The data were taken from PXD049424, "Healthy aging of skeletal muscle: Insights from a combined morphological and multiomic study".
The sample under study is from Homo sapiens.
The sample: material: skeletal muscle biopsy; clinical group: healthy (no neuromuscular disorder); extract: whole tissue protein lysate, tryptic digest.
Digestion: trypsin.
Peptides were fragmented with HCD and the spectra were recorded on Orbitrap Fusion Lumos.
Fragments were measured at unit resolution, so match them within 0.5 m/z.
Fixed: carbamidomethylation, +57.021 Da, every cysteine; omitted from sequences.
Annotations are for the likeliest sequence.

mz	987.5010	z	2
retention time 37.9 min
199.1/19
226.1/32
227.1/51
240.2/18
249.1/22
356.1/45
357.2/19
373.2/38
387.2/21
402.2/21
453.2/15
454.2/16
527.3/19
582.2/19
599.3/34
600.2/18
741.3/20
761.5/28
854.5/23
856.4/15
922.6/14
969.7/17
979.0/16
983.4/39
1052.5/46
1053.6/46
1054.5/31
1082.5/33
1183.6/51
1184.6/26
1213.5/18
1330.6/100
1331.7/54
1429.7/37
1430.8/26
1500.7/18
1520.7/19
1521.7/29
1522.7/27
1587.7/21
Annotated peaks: 402.2 = y3 +NIR, 741.3 = y6 +SHD, 854.5 = y7 +L, 983.4 = y8 +E, 1082.5 = y9 +V, 1183.6 = y10 +T, 1330.6 = y11 +F, 1429.7 = y12 +V, 1500.7 = y13 +A, 1587.7 = y14 +S, 387.2 = b3 +EKE, 240.2 = b2-H2O, 527.3 = b5-H2O, 1184.6 = y10 iso1, 1331.7 = y11 iso1, 1430.8 = y12 iso1
Suggested sequence: EKESAVFTVELSHDNIR
ID confidence: secure, 99%
Runners-up: -
Modifications: none
Monoisotopic mass: 1972.9854 Da
Precursor error: +1.0 ppm
Matched intensity: 45%
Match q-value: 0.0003